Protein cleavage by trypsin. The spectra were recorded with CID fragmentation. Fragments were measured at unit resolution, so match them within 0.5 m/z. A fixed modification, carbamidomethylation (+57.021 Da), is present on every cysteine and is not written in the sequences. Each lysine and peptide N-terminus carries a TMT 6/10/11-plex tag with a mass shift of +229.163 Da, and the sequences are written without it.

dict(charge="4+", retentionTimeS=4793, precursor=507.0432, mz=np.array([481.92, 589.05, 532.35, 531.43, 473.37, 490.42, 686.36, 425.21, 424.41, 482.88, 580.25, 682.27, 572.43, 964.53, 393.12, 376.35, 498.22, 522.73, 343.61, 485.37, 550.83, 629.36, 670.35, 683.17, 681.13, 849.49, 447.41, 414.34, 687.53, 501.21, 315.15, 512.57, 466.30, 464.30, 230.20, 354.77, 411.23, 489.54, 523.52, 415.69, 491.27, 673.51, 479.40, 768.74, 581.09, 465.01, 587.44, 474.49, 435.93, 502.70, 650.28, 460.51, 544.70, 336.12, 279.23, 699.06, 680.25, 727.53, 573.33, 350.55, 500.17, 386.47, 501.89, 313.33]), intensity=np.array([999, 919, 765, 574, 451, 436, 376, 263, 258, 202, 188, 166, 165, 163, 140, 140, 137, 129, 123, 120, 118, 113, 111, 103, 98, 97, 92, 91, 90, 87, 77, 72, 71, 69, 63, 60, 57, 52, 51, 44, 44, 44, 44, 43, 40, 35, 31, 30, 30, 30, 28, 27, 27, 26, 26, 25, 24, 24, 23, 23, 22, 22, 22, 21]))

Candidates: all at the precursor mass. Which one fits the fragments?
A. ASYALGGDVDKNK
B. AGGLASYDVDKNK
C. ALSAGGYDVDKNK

It's C: ALSAGGYDVDKNK. b and y ions matched in the spectrum: 12 for A, 16 for B and 22 for C.

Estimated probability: 99%
Matched peaks: 343.61: b6++, 376.35: y1, 393.12: y6+++, 414.34: b2, 424.41: y3++, 425.21: b7++, 447.41: y7+++, 473.37: a3, 481.92: y4++, 485.37: y9+++, 490.42: y2, 491.27: y2 isotope, 531.43: y5++, 532.35: b9++, 572.43: b4, 573.33: b4 isotope, 589.05: y6++, 629.36: b5, 670.35: y7++, 686.36: b6, 687.53: b6 isotope, 699.06: y8++, 727.53: y9++, 849.49: b7, 964.53: b8